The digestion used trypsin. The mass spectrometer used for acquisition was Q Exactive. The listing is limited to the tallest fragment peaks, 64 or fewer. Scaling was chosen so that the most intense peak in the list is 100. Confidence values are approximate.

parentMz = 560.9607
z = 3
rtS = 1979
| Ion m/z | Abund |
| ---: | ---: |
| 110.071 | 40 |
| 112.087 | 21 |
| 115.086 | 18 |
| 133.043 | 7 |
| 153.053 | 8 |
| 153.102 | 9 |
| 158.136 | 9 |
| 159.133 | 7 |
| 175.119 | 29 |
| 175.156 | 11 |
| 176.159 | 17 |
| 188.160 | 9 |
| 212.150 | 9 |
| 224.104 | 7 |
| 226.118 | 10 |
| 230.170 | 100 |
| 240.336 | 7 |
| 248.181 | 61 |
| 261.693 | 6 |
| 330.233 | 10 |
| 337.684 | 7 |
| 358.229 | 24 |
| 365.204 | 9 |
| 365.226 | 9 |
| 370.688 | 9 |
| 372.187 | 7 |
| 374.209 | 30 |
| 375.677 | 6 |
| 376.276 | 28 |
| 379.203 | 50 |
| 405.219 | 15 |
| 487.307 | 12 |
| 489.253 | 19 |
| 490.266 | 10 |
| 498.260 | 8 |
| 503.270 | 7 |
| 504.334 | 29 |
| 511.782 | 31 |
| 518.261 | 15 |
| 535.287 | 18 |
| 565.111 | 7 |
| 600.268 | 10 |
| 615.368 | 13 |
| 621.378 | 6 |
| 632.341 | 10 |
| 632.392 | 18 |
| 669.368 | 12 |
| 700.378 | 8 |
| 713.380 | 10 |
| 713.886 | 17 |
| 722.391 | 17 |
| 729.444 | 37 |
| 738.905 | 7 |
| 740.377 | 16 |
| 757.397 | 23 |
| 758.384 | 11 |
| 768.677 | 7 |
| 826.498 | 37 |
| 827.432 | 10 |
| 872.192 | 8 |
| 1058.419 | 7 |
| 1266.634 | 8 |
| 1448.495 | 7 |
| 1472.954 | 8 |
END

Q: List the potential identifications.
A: (tmt)-QC(cam)RT(ph)PPQQK(tmt)
Probability correct: 99%
Close rivals: n/a

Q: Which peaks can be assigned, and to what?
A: 112.09 [immonium R-NH3], 133.04 [immonium C(cam)], 230.17 [intact tag], 330.23 [a1], 337.68 [b3++], 358.23 [b1], 365.23 [y4++], 376.28 [y1], 379.20 [b4-H3PO4++], 487.31 [y2-NH3], 490.27 [a2], 504.33 [y2], 518.26 [b2], 615.37 [y3-NH3], 632.39 [y3], 729.44 [y4], 757.40 [b4-H3PO4], 826.50 [y5]

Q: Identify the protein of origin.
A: DENN domain-containing protein 5B (DENND5B, Q6ZUT9), residues 1059 to 1067.

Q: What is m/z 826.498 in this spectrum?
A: Peak m/z 826.498 -> y5: the last 5 residues (PPQQK), charge 1+.

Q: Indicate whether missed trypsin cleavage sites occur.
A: The chain stayed uncut after R3, which makes 1.

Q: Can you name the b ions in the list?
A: b1, b2 and b3.